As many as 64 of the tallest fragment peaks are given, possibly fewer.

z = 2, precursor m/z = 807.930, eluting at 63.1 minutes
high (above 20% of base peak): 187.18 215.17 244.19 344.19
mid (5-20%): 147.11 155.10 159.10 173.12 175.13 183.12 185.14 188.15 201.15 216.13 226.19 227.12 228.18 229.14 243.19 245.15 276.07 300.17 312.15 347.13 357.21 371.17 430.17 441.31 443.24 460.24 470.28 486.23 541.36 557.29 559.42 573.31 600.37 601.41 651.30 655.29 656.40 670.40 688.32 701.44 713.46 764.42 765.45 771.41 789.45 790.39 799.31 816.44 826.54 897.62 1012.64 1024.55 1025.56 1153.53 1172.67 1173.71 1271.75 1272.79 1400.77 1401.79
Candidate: TIEVC(cam)DALLNEIPK [firm, 99%]
Modifications: carbamidomethylation on C5
Bonds covered: 12 of 13
Species: Trypanosoma brucei
Ion assignments:
- y1, 147.11
- a2, 187.18
- b2, 215.17
- y2-18, 226.19
- y2, 244.19
- b3, 344.19
- y3, 357.21
- b4, 443.24
- y4, 486.23
- y5, 600.37
- y5 isotope, 601.41
- y6, 713.46
- b7-18, 771.41
- b7, 789.45
- y7, 826.54
- y8, 897.62
- y9, 1012.64
- y10, 1172.67
- y10 isotope, 1173.71
- y11, 1271.75
- y11 isotope, 1272.79
- y12, 1400.77
- y12 isotope, 1401.79

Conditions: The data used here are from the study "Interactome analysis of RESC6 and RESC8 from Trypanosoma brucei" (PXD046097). The material is from Trypanosoma brucei. The sample: strain: procyclic form 29-13; material: mitochondrial extract; extract: streptavidin pulldown of biotinylated proteins; genotype: RESC8-TurboID, RESC14 RNAi. The proteins had been digested by trypsin. Instrument and fragmentation method: Orbitrap Fusion Lumos, HCD. MS2 resolution: low (0.5 m/z tolerance).